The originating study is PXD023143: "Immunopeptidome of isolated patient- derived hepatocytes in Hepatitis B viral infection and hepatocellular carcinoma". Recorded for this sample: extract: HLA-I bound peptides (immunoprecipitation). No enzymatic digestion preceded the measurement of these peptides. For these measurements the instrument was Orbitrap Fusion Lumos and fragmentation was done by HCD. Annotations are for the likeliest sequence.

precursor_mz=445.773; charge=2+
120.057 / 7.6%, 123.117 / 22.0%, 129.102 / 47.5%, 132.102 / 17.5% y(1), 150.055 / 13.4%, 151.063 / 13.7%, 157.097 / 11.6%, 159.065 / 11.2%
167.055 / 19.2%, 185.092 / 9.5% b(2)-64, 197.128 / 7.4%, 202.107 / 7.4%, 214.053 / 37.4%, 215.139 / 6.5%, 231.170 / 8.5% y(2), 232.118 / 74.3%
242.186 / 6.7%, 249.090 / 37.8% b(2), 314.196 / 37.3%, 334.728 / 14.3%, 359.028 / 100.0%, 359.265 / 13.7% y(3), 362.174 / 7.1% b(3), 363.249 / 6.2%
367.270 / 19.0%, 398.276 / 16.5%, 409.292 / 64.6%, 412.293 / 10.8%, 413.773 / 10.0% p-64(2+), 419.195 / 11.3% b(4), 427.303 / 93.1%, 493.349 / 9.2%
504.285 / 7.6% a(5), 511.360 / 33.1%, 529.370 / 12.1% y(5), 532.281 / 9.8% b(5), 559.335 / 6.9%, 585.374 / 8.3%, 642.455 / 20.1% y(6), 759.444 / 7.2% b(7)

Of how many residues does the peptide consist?
8 amino acid residues.

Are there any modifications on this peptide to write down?
Yes. To be listed: oxidation on M2.

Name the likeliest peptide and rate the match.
{"TM[+15.9949]LGIKVI": 0.99}